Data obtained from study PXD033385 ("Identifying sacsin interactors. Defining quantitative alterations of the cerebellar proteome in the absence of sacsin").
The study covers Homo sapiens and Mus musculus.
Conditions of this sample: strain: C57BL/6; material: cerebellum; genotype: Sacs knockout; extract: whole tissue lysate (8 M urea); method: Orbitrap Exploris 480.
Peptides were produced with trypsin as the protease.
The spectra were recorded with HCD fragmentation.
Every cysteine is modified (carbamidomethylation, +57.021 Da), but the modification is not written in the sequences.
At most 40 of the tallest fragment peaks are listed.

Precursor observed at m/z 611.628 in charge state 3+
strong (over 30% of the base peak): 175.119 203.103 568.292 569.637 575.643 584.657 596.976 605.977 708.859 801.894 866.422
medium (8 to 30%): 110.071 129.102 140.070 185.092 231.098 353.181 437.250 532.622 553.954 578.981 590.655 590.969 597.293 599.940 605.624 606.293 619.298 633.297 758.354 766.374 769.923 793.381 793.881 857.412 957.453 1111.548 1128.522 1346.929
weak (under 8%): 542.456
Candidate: TEADGRVVEGNHMVYR
Assignment confidence: 99%
Mods: none; Formula: C76H121N25O26S; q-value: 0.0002; Residues the ladder does not order: G5-E9, G10-N11, V14-Y15
Assignments: 110.071 (imm(H)), 175.119 (y1), 203.103 (a2), 231.098 (b2), 353.181 (y5^2), 437.250 (y3), 568.292 (y4), 605.624 (precursor-H2O^3), 633.297 (b12^2), 708.859 (y12^2), 766.374 (y13^2), 793.381 (y14-NH3^2), 801.894 (y14^2), 857.412 (y15-H2O^2), 866.422 (y15^2), 957.453 (b9), 1128.522 (b11)